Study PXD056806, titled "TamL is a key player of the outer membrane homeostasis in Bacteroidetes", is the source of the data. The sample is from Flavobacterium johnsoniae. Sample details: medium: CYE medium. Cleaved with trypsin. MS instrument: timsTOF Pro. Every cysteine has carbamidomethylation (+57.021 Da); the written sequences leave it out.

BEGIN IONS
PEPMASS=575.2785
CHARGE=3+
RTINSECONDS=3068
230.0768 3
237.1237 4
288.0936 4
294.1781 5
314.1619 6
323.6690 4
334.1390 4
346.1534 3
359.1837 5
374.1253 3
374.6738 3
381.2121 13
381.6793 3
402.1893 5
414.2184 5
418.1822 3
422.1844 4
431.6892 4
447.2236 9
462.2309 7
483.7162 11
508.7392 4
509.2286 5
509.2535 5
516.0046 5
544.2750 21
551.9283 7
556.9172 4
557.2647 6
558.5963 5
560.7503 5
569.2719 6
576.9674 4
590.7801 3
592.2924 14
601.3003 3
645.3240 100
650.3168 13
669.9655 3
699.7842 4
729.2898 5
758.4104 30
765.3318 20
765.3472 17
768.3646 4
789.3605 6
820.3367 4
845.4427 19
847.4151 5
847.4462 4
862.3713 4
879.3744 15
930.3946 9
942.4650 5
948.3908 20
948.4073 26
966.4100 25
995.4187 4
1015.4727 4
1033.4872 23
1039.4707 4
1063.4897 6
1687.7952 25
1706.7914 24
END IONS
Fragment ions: y(2) = 294.1781, y(3) = 381.2121, y(4) = 544.2750, y(5) = 645.3240, y(6) = 758.4104, y(7) = 845.4427, b(6) = 650.3168, b(7) = 765.3472, b(8) = 879.3744, b(9) = 966.4100, b(9)++ = 483.7162, b(11)++ = 590.7801, b(14)++ = 789.3605, y(5)-H2O++ = 314.1619, y(7)-H2O++ = 414.2184, y(8)-NH3 = 942.4650, y(10)-H2O++ = 557.2647, b(8)-NH3 = 862.3713, b(8)-NH3++ = 431.6892, b(9)-H2O = 948.4073, parent-H2O+++ = 569.2719, internal-DN = 230.0768
Leading candidate: KTESFGDNSLTYSFK - secure
Elemental formula: C77H114N18O27 | Error: +2.1 ppm | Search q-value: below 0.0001 | Protein: Chromosome partitioning protein ParA (SAMN05444388_10241, A0A1M6XSP6) | Precursor neutral mass: 1722.814 Da | Order not shown by the fragments: K1-G6